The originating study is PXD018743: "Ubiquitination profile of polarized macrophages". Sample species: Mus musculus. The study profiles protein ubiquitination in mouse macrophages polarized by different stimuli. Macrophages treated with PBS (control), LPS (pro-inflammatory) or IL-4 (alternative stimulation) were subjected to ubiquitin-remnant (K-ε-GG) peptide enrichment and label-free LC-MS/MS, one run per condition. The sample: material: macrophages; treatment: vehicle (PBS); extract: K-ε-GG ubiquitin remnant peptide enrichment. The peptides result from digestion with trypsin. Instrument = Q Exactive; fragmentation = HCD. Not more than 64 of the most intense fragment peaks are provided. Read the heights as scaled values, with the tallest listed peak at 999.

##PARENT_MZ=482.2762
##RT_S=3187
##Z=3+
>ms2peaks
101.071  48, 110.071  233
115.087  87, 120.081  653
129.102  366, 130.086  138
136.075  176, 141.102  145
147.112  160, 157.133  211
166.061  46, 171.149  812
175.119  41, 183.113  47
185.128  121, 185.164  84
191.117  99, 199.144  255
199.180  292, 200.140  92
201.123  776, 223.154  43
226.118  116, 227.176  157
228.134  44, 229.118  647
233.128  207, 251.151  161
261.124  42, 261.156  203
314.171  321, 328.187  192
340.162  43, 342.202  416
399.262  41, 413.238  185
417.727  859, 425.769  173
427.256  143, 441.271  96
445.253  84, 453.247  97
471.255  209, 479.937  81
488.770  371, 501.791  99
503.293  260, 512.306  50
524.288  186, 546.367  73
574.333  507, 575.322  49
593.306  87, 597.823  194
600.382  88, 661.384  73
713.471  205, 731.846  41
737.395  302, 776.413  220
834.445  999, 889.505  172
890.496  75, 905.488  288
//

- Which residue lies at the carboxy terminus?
  It is lysine (K).

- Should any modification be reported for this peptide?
  Yes. The peptide carries the following: a diglycine remnant of ubiquitin on K10.

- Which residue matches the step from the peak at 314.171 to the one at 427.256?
  The difference is 113.085, which corresponds to leucine or isoleucine (L/I), residue mass 113.084.

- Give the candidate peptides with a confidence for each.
  VVDLLAPYAK(+114.04)GGK
Certainty: 99%

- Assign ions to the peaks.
  y7 834.445
y7++ 417.727
a2 171.149
int DL-CO 201.123
int DL 229.118
y5 574.333
int DLL 342.202
y1-H2O 129.102
b3 314.171
y6 737.395
int LL-CO 199.180
y8 905.488
y4 503.293
b2 199.144
int LA-CO 157.133
int PY-CO 233.128
y3 261.156
int VDL 328.187
int DLLA 413.238
immonium Y 136.075
y1 147.112
int LL 227.176
b4 427.256
y1-NH3 130.086
int LA 185.128
y8++ 453.247
int VDLL 441.271
int PY 261.124
a4 399.262

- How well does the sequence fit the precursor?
  The calculated m/z is 482.2768, so the error is -1.2 ppm.

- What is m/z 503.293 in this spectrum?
  m/z 503.293, ion y4, the last 4 residues (KGGK), charge 1+.